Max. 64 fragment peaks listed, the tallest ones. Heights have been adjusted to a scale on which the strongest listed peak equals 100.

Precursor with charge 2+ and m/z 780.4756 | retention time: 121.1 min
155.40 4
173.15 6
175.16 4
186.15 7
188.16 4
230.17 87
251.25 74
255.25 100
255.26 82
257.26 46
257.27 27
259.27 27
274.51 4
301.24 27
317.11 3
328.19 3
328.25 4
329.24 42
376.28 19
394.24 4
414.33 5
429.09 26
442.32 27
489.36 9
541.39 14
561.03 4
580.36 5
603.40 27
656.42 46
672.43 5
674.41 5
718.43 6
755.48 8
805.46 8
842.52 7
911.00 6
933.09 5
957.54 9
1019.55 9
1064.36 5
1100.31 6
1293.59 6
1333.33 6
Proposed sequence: [TMT6plex]-VLVDVSN[Deamidated]NLK[TMT6plex]
P(correct): 99%
Not ruled out: -
Modifications: a TMT 6/10/11-plex tag on the N-terminus, deamidation on N7 and a TMT 6/10/11-plex tag on K10
Chemical formula: C64[13C]8H124N14[15N]2O21
Mass error: +1.9 ppm
Explained intensity: 43%
Cleavages seen: 9 of 9
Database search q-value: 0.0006
Organism: Cyprinodon variegatus
Precursor neutral mass: 1558.937 Da
Order taken from the database: none
Fragment annotation:
376.28 → y1
489.36 → y2
603.40 → y3
718.43 → y4
805.46 → y5
1019.55 → y7
329.24 → b1
442.32 → b2
541.39 → b3
656.42 → b4
755.48 → b5
842.52 → b6
957.54 → b7
301.24 → a1
414.33 → a2
317.11 → internal-SN[Deamidated]N
328.19 → internal-LVD
230.17 → cleaved tag

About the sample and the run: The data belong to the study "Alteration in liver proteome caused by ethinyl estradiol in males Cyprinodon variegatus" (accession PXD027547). Derived from Cyprinodon variegatus. The sample: run type: fraction series; material: liver; sex: male; TMT mix: 5 ethinyl estradiol 100 ng/L pools and 5 solvent control (DMSO) pools; time: 7 days exposure. Protease: trypsin. Instrument | LTQ Orbitrap Elite.